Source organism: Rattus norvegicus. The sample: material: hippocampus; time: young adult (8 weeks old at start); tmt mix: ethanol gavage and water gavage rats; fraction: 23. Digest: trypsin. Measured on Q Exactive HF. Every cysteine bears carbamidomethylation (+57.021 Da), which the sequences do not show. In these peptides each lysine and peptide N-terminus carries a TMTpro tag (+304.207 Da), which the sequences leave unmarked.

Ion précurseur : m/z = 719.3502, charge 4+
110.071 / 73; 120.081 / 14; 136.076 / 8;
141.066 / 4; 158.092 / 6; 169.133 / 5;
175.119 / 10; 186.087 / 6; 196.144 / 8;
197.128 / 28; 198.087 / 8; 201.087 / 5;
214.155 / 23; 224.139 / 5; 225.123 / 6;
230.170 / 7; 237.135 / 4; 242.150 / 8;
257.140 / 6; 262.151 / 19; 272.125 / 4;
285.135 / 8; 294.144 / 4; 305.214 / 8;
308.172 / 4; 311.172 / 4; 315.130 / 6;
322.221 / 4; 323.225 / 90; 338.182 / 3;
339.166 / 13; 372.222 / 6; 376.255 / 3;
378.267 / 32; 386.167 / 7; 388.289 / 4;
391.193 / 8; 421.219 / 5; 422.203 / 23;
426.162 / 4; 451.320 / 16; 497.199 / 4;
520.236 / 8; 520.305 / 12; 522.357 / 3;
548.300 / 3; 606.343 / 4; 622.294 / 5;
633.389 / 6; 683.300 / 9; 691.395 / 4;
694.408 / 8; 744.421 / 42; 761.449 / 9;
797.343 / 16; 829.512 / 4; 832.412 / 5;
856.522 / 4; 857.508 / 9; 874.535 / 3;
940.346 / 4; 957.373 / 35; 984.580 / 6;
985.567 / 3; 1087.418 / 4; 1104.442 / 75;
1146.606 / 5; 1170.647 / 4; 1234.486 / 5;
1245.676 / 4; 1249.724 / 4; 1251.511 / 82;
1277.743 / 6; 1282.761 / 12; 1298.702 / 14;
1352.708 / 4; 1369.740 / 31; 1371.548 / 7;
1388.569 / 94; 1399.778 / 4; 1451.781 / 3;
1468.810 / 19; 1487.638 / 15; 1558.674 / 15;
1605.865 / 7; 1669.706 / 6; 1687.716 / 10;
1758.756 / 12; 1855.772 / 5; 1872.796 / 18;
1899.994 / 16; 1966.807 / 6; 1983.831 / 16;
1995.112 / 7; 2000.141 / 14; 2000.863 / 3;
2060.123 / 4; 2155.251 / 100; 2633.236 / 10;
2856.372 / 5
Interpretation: QLNTIQNAEAVHFFCNYEESR - confident
Monoisotopic mass: 2873.3727 Da; Precursor mass error: -0.4 ppm; Share of listed intensity explained: 61%; Bond coverage: 17 of 20; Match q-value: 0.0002; Observed mass: 2873.372 Da; Stretches of unproven order: Q1-T4
Assigned peaks: H immonium (110.071), F immonium (120.081), Y immonium (136.076), y(1)-NH3 (158.092), y(1) (175.119), int. NA (186.087), int. AE (201.087), int. IQ-CO (214.155), int. VH (237.135), int. IQ (242.150), int. HF-CO (257.140), y(2) (262.151), int. AEA (272.125), int. HF (285.135), tag ion (305.214), int. AVH (308.172), int. NAE (315.130), int. NAEA (386.167), y(3) (391.193), y(4) (520.236), y(5) (683.300), b(4)-NH3 (744.421), b(4) (761.449), y(6) (797.343), b(5)-H2O (856.522), b(5)-NH3 (857.508), b(5) (874.535), y(7)-NH3 (940.346), y(7) (957.373), b(6)-H2O (984.580), b(6)-NH3 (985.567), y(8)-NH3 (1087.418), y(8) (1104.442), b(8)-NH3 (1170.647), y(9)-NH3 (1234.486), y(9) (1251.511), b(9)-H2O (1298.702), b(10)-H2O (1369.740), y(10)-NH3 (1371.548), y(10) (1388.569), b(11)-H2O (1468.810), y(11) (1487.638), y(12) (1558.674), b(12)-H2O (1605.865), y(13)-H2O (1669.706), y(13) (1687.716), y(14) (1758.756), y(15)-NH3 (1855.772), y(15) (1872.796), b(14)-H2O (1899.994), y(16)-NH3 (1983.831), y(16) (2000.863)